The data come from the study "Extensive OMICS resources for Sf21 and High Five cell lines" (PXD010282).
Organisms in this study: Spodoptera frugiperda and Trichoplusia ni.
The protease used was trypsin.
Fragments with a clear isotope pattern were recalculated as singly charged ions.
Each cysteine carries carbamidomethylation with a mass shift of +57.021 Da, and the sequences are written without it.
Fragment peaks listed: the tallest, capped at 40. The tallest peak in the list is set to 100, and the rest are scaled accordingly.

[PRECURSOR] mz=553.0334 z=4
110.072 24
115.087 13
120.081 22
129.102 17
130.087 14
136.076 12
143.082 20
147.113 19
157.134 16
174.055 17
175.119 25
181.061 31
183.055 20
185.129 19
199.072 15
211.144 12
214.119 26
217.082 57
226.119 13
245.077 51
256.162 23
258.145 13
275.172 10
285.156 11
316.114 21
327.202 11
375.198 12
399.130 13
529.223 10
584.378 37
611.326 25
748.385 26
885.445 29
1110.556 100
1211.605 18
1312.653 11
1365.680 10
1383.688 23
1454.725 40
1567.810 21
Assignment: DEAAAALLAATTPQHHHVAER
Match confidence: 0.99
Intensity explained: 70% | Cleavages seen: 14 of 20 | Measured neutral mass: 2208.104 Da | Cleavage: one end was not made by the enzyme
Annotation:
ion	m/z
y1	175.119
y3	375.198
y5	611.326
y6	748.385
y7	885.445
y9	1110.556
y10	1211.605
y11	1312.653
y12	1383.688
y13	1454.725
y14	1567.810
b2	245.077
b3	316.114
b6	529.223
y12-18	1365.680
a2	217.082
internal AA-28	115.087
internal AA	143.082
internal AL-28	157.134
internal AL	185.129
internal AAA	214.119
internal PQ	226.119
internal AAAA	285.156
internal AAAL	327.202
immonium H	110.072